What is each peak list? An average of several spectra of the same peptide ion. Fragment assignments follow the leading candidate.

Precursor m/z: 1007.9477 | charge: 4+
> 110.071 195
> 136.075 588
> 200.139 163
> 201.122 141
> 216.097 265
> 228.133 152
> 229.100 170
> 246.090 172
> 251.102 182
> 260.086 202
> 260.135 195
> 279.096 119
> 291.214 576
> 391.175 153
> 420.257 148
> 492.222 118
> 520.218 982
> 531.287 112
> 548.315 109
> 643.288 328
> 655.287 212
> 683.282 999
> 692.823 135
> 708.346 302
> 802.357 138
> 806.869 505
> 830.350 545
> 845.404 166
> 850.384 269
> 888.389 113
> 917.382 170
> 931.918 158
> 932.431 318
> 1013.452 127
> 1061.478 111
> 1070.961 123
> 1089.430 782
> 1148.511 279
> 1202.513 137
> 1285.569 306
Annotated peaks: [(291.214, "y1"), (420.257, "y2"), (548.315, "y3"), (708.346, "y4"), (845.404, "y5"), (932.431, "y6"), (1061.478, "y7"), (1148.511, "y8"), (1285.569, "y9"), (643.288, "y9^2"), (692.823, "y10^2"), (806.869, "y12^2"), (850.384, "y13^2"), (931.918, "y14^2"), (1013.452, "y15^2"), (1070.961, "y16^2"), (260.135, "b1"), (391.175, "b2"), (520.218, "b3"), (683.282, "b4"), (830.350, "b5"), (917.382, "b6"), (1089.430, "b8"), (1202.513, "b9"), (531.287, "y3-NH3"), (492.222, "a3"), (655.287, "a4"), (802.357, "a5"), (200.139, "internal NL-CO"), (201.122, "internal IS"), (216.097, "internal SQ"), (228.133, "internal NL"), (229.100, "internal PM"), (246.090, "internal MN"), (251.102, "internal YS"), (260.086, "internal SGD"), (279.096, "internal DY"), (110.071, "imm. H"), (136.075, "imm. Y")]
Match: (+144.10)-DMEYFSGDISQMNLLDYYSPMVHSESHC(+57.02)QEK(+144.10) [99%]
PTMs: an iTRAQ 4-plex tag on the N-terminus, carbamidomethylation on C28 and an iTRAQ 4-plex tag on K31; Theoretical neutral mass: 4027.7616 Da; Cleavages seen: 23 of 30; Protein: High molecular weight rhoptry protein 2 (RhopH2, C0H571); Organism: Plasmodium falciparum

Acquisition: The sample was prepared from Plasmodium falciparum. Frag. method: HCD.